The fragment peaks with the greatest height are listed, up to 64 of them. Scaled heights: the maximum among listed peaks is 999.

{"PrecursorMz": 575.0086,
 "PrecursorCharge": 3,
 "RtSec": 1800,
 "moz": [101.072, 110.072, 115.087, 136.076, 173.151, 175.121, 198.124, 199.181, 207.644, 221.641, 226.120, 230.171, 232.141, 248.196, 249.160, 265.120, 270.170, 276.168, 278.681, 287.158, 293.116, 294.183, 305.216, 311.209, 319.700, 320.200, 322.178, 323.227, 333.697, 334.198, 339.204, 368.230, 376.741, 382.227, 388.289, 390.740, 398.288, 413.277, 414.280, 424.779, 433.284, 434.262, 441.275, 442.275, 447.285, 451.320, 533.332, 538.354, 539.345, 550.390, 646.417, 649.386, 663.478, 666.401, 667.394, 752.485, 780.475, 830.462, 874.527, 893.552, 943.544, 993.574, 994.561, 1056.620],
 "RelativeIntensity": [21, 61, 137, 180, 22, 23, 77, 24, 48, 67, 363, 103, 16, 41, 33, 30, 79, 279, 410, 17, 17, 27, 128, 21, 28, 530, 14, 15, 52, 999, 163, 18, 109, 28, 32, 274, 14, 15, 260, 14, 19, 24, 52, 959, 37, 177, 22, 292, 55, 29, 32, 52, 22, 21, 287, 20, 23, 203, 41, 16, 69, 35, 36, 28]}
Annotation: 451.32 y1; 538.35 y2; 830.46 y4; 943.54 y5; 442.28 b1; 221.64 b1++; 270.17 b2++; 667.39 b3; 334.20 b3++; 780.48 b4; 390.74 b4++; 893.55 b5; 447.29 b5++; 1056.62 b6; 649.39 y3-H2O; 382.23 b4-NH3++; 414.28 a1; 198.12 internal PQ-CO; 226.12 internal PQ; 265.12 internal YE-CO; 293.12 internal YE; 339.20 internal PQL; 101.07 imm Q; 110.07 imm H; 136.08 imm Y; 305.22 cleaved tag
Top candidate: [TMTpro]-HPQLLYESK[TMTpro]
Confidence: 99%
Could also be: none
PTMs: a TMTpro tag on the N-terminus and a TMTpro tag on K9
Formula: C67[13C]14H129N15[15N]4O21
Calculated mass: 1721.9962 Da
Mass error: +4.5 ppm
Bond coverage: 8 of 8
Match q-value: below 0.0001
Protein: Casein kinase I isoform alpha (Csnk1a1, Q8BK63)
Species: Mus musculus
Measured neutral mass: 1722.004 Da

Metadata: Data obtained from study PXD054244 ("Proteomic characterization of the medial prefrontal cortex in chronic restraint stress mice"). Source species: Mus musculus. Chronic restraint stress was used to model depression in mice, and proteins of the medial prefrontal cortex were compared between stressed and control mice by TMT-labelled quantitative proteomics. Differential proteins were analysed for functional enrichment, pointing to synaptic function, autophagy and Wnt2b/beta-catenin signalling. Conditions of this sample: material: medial prefrontal cortex. The protein sample was treated with trypsin for digestion. Measurements were performed with Orbitrap Fusion Lumos as the instrument.